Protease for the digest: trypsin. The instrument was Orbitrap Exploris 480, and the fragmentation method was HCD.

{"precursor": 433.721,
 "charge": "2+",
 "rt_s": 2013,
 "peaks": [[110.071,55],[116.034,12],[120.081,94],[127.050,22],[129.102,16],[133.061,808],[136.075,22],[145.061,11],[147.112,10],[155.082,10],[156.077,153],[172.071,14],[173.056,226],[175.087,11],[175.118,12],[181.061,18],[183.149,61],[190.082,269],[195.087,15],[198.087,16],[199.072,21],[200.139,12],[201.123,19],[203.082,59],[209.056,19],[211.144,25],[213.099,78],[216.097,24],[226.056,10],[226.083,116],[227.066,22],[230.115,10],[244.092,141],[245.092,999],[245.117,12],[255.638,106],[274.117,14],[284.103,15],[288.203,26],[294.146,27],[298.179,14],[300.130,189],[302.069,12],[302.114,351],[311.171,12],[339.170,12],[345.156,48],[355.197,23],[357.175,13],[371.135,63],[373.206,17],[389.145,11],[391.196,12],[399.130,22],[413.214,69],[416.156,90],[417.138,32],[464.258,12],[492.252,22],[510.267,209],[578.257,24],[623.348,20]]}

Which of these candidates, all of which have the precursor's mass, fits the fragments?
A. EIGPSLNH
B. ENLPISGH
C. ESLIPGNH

Final answer: B, ENLPISGH.

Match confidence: 99%
Ion assignments:
| m/z | ion |
|---|---|
| 510.267 | y5 |
| 300.130 | y3 |
| 156.077 | y1 |
| 244.092 | b2 |
| 226.083 | b2-H2O |
| 255.638 | y5^2 |
| 213.099 | y2 |
| 413.214 | y4 |
| 110.071 | immonium H |
| 216.097 | a2 |
| 355.197 | internal-PISG |
| 492.252 | y5-H2O |
| 227.066 | b2-NH3 |
| 623.348 | y6 |
| 195.087 | y2-H2O |
| 357.175 | b3 |
| 339.170 | b3-H2O |